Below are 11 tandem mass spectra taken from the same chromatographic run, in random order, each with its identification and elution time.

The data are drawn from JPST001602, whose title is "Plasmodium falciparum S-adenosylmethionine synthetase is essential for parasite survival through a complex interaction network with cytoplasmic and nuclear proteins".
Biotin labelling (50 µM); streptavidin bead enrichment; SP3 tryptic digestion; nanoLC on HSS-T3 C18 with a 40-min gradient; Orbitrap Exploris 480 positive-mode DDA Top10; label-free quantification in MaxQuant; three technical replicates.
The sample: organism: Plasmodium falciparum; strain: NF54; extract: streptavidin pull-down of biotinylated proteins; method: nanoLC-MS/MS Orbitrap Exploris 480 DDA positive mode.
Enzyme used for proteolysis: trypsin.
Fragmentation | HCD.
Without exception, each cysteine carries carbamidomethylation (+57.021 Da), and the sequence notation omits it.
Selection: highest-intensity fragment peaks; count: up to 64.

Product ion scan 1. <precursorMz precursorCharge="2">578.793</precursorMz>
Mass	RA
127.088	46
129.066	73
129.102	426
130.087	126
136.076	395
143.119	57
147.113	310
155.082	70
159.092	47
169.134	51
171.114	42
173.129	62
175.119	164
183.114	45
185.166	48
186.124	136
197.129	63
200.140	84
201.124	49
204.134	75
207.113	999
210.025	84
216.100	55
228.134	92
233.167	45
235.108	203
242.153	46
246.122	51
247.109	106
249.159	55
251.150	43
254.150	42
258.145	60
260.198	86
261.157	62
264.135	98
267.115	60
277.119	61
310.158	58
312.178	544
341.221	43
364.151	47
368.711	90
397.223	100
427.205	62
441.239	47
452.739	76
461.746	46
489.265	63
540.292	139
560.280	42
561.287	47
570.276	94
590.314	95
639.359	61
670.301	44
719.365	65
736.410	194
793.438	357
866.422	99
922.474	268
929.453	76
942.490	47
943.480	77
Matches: {"SFEGPVLDHR": "almost certain"}
Fragment assignments: 175.119 y1 +R | 312.178 y2 +H | 427.205 y3 +D | 540.292 y4 +L | 639.359 y5 +V | 736.410 y6 +P | 368.711 y6(2+) | 793.438 y7 +G | 397.223 y7(2+) | 922.474 y8 +E | 461.746 y8(2+) | 235.108 b2 +SF | 364.151 b3 +E | 452.739 y8-H2O(2+) | 207.113 a2 | 570.276 parent-NH3(2+) | 127.088 internal-GP-CO | 155.082 internal-GP | 169.134 internal-PV-CO | 197.129 internal-PV | 254.150 internal-GPV | 277.119 internal-FE
Recorded at 22.0 min

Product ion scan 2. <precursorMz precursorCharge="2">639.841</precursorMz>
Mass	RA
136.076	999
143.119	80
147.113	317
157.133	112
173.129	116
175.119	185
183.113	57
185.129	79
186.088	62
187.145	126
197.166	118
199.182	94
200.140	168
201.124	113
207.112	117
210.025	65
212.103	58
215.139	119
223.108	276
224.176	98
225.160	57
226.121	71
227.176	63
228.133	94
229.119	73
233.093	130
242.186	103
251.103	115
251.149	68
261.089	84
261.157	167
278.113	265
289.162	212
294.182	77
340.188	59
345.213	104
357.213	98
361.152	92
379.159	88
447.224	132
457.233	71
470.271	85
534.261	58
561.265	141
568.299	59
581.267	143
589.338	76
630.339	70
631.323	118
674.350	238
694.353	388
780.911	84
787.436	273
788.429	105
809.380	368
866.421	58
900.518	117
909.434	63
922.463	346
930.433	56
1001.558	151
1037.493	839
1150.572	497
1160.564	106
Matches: {"YNTLLLNADNK": "almost certain"}
Fragment assignments: 147.113 y1 +K | 261.157 y2 +N | 447.224 y4 +AD | 561.265 y5 +N | 674.350 y6 +L | 787.436 y7 +L | 900.518 y8 +L | 1001.558 y9 +T | 278.113 b2 +YN | 379.159 b3 +T | 261.089 b2-NH3 | 361.152 b3-H2O | 631.323 parent-NH3(2+) | 136.076 Imm-Y
Probable second peptide in the scan: KLDLDLYENR (2+, m/z 639.84): 175.119 y1 | 242.186 b2 | 289.162 y2 | 357.213 b3 | 581.267 y4 | 694.353 y5 | 809.380 y6 | 922.463 y7 | 1037.493 y8 | 1150.572 y9
Recorded at 26.7 min

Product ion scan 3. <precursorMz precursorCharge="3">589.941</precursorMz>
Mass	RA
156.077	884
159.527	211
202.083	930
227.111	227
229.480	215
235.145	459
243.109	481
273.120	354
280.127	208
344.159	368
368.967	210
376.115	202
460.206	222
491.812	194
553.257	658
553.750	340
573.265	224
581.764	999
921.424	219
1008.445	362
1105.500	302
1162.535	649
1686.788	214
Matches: {"NSAAYVGPSNNEHAISH": "almost certain"}
Fragment assignments: 156.077 y1 +H | 243.109 y2 +S | 921.424 y8 | 1008.445 y9 +S | 1105.500 y10 +P | 553.257 y10(2+) | 1162.535 y11 +G | 581.764 y11(2+) | 202.083 b2 +NS | 273.120 b3 +A | 344.159 b4 +A
Recorded at 17.4 min

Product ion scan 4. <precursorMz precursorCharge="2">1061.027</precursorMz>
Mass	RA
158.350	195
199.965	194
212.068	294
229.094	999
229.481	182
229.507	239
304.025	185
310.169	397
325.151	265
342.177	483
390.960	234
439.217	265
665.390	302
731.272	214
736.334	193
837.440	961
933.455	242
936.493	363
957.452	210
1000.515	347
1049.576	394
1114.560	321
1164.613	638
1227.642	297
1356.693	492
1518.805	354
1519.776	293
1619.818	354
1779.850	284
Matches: {"NNICTK(+226.08)DLVGDLLEYK": "highly likely"}
Fragment assignments: 439.217 y3 +EYK | 665.390 y5 +LL | 837.440 y7 +GD | 936.493 y8 +V | 1049.576 y9 +L | 1164.613 y10 +D | 1518.805 y11 +K(+226.08) | 1619.818 y12 +T | 1779.850 y13 +C | 229.094 b2 +NN | 342.177 b3 +I | 212.068 b2-NH3 | 325.151 b3-NH3
Recorded at 41.7 min

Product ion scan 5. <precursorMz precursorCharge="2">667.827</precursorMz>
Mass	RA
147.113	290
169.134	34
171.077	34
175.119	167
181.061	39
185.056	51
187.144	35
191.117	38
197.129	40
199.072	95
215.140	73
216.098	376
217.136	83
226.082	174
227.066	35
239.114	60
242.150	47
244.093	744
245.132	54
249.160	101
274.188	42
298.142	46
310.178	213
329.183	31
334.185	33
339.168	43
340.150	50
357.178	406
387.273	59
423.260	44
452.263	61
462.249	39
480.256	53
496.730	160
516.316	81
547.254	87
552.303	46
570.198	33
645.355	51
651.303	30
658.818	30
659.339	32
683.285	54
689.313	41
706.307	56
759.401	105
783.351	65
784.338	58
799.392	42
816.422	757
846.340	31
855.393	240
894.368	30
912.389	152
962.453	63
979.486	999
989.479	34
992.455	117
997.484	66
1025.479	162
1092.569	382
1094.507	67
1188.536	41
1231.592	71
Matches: {"AGITHGMDELYK": "almost certain"}
Fragment assignments: 147.113 y1 +K | 310.178 y2 +Y | 423.260 y3 +L | 552.303 y4 +E | 855.393 y7 +GMD | 992.455 y8 +H | 496.730 y8(2+) | 547.254 y9(2+) +T | 242.150 b3 +AGI | 480.256 b5 +TH | 783.351 b8 +GMD | 912.389 b9 +E | 1025.479 b10 +L | 1188.536 b11 +Y | 462.249 b5-H2O | 452.263 a5 | 997.484 a10 | 658.818 parent-H2O(2+)
Recorded at 23.8 min

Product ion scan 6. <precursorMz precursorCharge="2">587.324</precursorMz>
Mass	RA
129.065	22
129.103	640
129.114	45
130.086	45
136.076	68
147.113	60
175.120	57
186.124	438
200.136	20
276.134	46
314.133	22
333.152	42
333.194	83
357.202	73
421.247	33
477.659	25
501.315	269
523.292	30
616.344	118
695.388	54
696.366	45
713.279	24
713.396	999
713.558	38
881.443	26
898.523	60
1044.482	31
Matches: {"GAFGKPN(+0.98)GVVAR": "almost certain"}
Fragment assignments: 175.120 y1 +R | 501.315 y5 | 616.344 y6 +N(+0.98) | 713.396 y7 +P | 357.202 y7(2+) | 421.247 y8(2+) +K | 898.523 y9 +G | 523.292 y10(2+) +F | 129.065 b2 +GA | 276.134 b3 +F | 333.152 b4 +G | 696.366 y7-NH3 | 186.124 internal-GK | 333.194 internal-FGK | 129.114 Imm-R
Recorded at 19.0 min

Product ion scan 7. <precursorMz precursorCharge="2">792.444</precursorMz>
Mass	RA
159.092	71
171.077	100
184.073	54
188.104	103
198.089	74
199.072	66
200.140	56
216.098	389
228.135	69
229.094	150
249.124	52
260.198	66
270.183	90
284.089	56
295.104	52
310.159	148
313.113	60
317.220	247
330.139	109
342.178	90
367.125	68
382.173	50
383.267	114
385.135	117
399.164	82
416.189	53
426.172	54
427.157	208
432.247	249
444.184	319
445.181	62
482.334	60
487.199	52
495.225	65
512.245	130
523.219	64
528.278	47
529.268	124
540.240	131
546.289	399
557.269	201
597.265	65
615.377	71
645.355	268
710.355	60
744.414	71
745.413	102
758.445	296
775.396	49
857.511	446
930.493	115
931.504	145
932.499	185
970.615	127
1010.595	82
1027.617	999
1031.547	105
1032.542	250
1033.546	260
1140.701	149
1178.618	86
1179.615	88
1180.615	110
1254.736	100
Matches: {"NTNNIGIVLVNN(+0.98)GLK": "almost certain"}
Fragment assignments: 260.198 y2 +LK | 317.220 y3 +G | 432.247 y4 +N(+0.98) | 546.289 y5 +N | 645.355 y6 +V | 758.445 y7 +L | 857.511 y8 +V | 1027.617 y10 +GI | 1140.701 y11 +I | 1254.736 y12 +N | 216.098 b2 +NT | 330.139 b3 +N | 444.184 b4 +N | 557.269 b5 +I | 529.268 y5-NH3 | 1010.595 y10-NH3 | 198.089 b2-H2O | 199.072 b2-NH3 | 313.113 b3-NH3 | 426.172 b4-H2O | 427.157 b4-NH3 | 540.240 b5-NH3 | 597.265 b6-NH3 | 710.355 b7-NH3 | 188.104 a2 | 416.189 a4 | 200.140 internal-NI-CO | 228.135 internal-NI | 229.094 internal-NN | 270.183 internal-GIV | 342.178 internal-NNI | 383.267 internal-IGIV
Recorded at 33.3 min

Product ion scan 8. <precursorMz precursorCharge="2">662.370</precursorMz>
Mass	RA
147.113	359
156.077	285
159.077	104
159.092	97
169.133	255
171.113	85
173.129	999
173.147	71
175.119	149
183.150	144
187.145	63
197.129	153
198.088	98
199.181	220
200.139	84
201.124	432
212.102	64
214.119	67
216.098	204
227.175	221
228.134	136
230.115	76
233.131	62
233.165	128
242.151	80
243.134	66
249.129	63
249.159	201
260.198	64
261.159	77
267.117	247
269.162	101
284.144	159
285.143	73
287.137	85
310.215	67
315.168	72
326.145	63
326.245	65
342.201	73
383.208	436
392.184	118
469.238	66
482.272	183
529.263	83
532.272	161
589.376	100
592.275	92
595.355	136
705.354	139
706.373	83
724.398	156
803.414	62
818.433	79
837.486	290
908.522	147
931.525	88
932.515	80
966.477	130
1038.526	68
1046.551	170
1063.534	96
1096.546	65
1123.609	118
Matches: {"TVNTALEIVNLH": "almost certain"}
Fragment assignments: 156.077 y1 +H | 269.162 y2 +L | 383.208 y3 +N | 482.272 y4 +V | 595.355 y5 +I | 724.398 y6 +E | 837.486 y7 +L | 908.522 y8 +A | 1123.609 y10 +NT | 201.124 b2 +TV | 315.168 b3 +N | 469.238 b5-H2O | 173.129 a2 | 287.137 internal-NTA | 342.201 internal-EIV
Recorded at 33.5 min

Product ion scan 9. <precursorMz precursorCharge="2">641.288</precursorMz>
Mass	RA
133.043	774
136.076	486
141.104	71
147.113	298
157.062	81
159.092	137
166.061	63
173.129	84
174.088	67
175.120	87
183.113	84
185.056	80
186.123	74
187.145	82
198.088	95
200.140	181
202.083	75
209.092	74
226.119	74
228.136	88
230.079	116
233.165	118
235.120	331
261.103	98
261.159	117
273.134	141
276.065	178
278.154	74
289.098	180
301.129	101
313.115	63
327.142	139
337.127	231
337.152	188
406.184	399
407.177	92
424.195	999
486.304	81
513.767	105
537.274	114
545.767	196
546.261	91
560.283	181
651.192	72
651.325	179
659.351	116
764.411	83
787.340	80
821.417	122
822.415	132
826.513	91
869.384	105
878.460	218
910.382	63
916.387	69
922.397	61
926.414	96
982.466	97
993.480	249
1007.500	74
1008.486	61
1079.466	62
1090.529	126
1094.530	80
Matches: {"GACDGGLNIPHGN": "almost certain"}
Fragment assignments: 327.142 y3 +HGN | 424.195 y4 +P | 537.274 y5 +I | 651.325 y6 +N | 764.411 y7 +L | 878.460 y9 +GG | 993.480 y10 +D | 289.098 b3 +GAC | 406.184 y4-H2O | 261.103 a3 | 228.136 internal-GGL | 230.079 internal-DGG | 133.043 Imm-C(cam)
Recorded at 21.9 min

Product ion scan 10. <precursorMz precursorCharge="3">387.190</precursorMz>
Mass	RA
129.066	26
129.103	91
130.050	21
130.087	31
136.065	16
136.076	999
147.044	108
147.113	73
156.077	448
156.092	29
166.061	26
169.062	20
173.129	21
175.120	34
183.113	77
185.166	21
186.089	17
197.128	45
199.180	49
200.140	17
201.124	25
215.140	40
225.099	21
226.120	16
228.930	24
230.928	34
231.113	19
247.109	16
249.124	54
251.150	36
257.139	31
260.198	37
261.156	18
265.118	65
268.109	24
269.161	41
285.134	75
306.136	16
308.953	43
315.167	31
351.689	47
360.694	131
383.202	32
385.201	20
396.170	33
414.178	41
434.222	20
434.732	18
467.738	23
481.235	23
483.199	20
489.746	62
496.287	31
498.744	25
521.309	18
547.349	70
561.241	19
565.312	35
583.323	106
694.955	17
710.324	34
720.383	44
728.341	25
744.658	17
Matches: {"YEFHSLNIH": "almost certain"}
Fragment assignments: 156.077 y1 +H | 269.161 y2 +I | 383.202 y3 +N | 496.287 y4 +L | 583.323 y5 +S | 720.383 y6 +H | 360.694 y6(2+) | 434.222 y7(2+) +F | 498.744 y8(2+) +E | 251.150 y2-H2O | 565.312 y5-H2O | 351.689 y6-H2O(2+) | 489.746 y8-H2O(2+) | 265.118 a2 | 173.129 internal-SL-CO | 183.113 internal-SL-H2O | 201.124 internal-SL | 225.099 internal-HS | 257.139 internal-FH-CO | 285.134 internal-FH | 315.167 internal-SLN | 414.178 internal-EFH | 136.076 Imm-Y
Recorded at 24.9 min

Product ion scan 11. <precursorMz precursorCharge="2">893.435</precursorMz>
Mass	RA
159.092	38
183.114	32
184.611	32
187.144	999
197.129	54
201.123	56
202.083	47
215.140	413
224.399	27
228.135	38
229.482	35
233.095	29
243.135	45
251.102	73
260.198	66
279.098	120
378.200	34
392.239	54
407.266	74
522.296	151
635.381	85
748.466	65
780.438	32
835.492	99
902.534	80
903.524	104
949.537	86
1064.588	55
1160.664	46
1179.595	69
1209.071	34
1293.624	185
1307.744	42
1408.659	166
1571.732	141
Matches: {"TIYDNDN(+0.98)NSLIDFIK": "highly likely"}
Fragment assignments: 260.198 y2 +IK | 407.266 y3 +F | 522.296 y4 +D | 635.381 y5 +I | 748.466 y6 +L | 835.492 y7 +S | 949.537 y8 +N | 1179.595 y10 +DN(+0.98) | 1293.624 y11 +N | 1408.659 y12 +D | 1571.732 y13 +Y | 215.140 b2 +TI | 378.200 b3 +Y | 197.129 b2-H2O | 187.144 a2 | 183.114 internal-SL-H2O | 201.123 internal-SL | 202.083 internal-NS | 251.102 internal-YD-CO | 279.098 internal-YD
Recorded at 37.9 min